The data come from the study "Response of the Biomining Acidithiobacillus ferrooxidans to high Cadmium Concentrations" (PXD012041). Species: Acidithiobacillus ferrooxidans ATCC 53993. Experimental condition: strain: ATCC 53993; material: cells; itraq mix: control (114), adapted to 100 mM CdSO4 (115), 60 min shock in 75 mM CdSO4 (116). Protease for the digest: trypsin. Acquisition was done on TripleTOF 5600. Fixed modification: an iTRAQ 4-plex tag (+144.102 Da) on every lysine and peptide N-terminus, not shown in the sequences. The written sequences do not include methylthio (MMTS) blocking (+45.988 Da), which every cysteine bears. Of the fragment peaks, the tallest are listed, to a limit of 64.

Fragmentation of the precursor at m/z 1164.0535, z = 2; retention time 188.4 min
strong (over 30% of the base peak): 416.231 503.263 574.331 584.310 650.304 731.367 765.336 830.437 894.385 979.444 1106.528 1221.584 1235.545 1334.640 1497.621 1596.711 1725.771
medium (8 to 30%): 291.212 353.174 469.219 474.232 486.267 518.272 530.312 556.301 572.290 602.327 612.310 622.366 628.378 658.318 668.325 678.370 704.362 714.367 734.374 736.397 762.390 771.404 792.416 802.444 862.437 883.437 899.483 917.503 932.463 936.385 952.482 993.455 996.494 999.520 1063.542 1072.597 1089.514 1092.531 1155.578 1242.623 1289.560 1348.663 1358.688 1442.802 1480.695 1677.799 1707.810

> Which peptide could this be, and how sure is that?
VGDSVEVCLELVEDGMGETR
Match probability: 0.99

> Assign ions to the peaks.
m/z 650.304: y6
m/z 765.336: y7
m/z 894.385: y8
m/z 993.455: y9
m/z 1106.528: y10
m/z 1235.545: y11
m/z 1348.663: y12
m/z 1497.621: y13
m/z 1596.711: y14
m/z 1725.771: y15
m/z 416.231: b3
m/z 503.263: b4
m/z 602.327: b5
m/z 731.367: b6
m/z 830.437: b7
m/z 979.444: b8
m/z 1092.531: b9
m/z 1221.584: b10
m/z 1334.640: b11
m/z 1677.799: b14
m/z 1089.514: y10-17
m/z 584.310: b5-18